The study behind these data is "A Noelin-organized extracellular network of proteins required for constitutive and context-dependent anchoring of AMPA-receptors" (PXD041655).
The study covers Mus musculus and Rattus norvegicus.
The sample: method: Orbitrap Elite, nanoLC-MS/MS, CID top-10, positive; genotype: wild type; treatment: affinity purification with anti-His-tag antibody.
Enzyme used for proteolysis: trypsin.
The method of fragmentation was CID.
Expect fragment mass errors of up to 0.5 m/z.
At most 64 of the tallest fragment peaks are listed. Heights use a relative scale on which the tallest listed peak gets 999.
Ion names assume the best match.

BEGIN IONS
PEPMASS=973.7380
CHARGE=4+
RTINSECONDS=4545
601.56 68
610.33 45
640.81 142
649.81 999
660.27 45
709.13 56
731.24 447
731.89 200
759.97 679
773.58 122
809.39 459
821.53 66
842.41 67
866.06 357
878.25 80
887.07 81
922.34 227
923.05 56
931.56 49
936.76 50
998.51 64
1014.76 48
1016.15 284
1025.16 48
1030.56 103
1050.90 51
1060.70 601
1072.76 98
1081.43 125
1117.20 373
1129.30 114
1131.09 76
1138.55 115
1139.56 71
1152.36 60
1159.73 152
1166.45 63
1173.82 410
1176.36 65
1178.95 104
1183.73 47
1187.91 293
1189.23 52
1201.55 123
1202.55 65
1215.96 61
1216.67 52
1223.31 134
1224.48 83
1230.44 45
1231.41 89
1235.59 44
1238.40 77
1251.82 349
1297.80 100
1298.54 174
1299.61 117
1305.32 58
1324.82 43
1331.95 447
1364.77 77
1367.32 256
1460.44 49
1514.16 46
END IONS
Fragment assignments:
- 1201.55: y9
- 1298.54: y10 +P
- 649.81: y10(2+)
- 731.24: y11(2+) +Y
- 759.97: y12(2+) +G
- 809.39: y13(2+) +V
- 866.06: y14(2+) +L
- 922.34: y15(2+) +L
- 1060.70: y17(2+) +YI
- 1117.20: y18(2+) +L
- 1173.82: y19(2+) +I
- 1223.31: y20(2+) +V
- 1251.82: y21(2+) +G
- 1331.95: y22(2+) +C[Carbamidomethyl]
- 1367.32: y23(2+) +A
- 1460.44: y24(2+) +W
- 1231.41: y31(3+)
- 1159.73: b10
- 1230.44: b11 +A
- 887.07: b16(2+)
- 1025.16: b18(2+) +YI
- 1081.43: b19(2+) +L
- 1138.55: b20(2+) +L
- 1187.91: b21(2+) +V
- 1297.80: b23(2+) +GY
- 842.41: b8-H2O
- 1016.15: b18-H2O(2+)
- 1072.76: b19-H2O(2+)
- 1129.30: b20-H2O(2+)
- 1178.95: b21-H2O(2+)
- 1202.55: y9 13C
- 1299.61: y10 13C
Leading candidate: EAYGKPVDIWAC[Carbamidomethyl]GVILYILLVGYPPFWDEDQHK, 0.99
Mods: carbamidomethylation on C12; Elemental formula: C186H267N41O49S; Theoretical neutral mass: 3890.9382 Da; Precursor error: -3.9 ppm; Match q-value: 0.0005; Order taken from the database: E1-A2, Y3-I9, Y17-I18, P25-K33